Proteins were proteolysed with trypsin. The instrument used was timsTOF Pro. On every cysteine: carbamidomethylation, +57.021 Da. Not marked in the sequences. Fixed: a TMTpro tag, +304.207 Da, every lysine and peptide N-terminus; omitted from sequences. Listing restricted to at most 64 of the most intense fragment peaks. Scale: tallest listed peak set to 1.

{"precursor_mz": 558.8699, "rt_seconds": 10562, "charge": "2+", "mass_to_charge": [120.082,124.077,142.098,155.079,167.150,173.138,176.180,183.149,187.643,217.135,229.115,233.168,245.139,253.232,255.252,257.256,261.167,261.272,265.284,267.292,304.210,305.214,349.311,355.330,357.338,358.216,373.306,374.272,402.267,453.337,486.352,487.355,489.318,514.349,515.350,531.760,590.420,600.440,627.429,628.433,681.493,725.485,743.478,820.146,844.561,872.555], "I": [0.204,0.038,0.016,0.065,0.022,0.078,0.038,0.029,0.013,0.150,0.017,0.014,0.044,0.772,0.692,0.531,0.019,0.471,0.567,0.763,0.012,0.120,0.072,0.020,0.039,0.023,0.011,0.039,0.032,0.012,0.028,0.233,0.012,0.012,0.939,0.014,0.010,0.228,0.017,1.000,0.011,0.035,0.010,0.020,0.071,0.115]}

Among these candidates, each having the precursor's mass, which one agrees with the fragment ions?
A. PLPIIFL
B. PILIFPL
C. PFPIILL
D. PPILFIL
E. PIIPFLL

The answer is PIIPFLL, option E. Tally of matched b and y ions: 3 for A, 3 for B, 2 for C, 3 for D and 5 for E.

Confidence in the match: fairly high
Assignments: immonium F 120.082, intact tag 305.214, a1 374.272, b1 402.267, a2 487.355, b2 515.350, a3 600.440, b3 628.433, b4 725.485, a5 844.561, b5 872.555